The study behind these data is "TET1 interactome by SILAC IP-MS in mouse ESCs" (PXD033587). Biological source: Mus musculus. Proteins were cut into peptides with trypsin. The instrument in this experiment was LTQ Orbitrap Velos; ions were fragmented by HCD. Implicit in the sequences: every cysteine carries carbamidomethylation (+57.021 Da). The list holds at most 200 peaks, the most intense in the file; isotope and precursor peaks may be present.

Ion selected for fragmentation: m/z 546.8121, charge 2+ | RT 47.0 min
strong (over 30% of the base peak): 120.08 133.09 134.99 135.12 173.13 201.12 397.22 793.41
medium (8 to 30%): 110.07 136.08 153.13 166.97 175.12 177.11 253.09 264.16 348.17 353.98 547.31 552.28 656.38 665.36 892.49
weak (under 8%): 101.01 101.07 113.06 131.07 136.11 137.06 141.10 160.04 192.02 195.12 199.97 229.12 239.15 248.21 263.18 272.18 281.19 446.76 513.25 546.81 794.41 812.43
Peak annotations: y1 +K[+6.0201] 153.13 | y2 +Q 281.19 | y5 +DLF 656.38 | y6^2+ +H 397.22 | y7 +V 892.49 | y7^2+ 446.76 | b2 +SL 201.12 | b5 +VHD 552.28 | b6 +L 665.36 | b7 +F 812.43 | y1-H2O 135.12 | y1-NH3 136.11 | y2-H2O 263.18 | y2-NH3 264.16 | a2 173.13 | int DL 229.12 | int HD 253.09 | int HDLF 513.25 | imm. Q 101.07 | imm. H 110.07 | imm. F 120.08
Proposed sequence: SLVHDLFQK[+6.0201]
Est. probability: 99%
PTMs: a heavy SILAC label on K9
Calculated mass: 1091.6071 Da
Intensity explained: 53%
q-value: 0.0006
From protein: Structural maintenance of chromosomes protein 4 (Smc4, Q8CG47)
Species: Mus musculus
Neutral mass: 1091.610 Da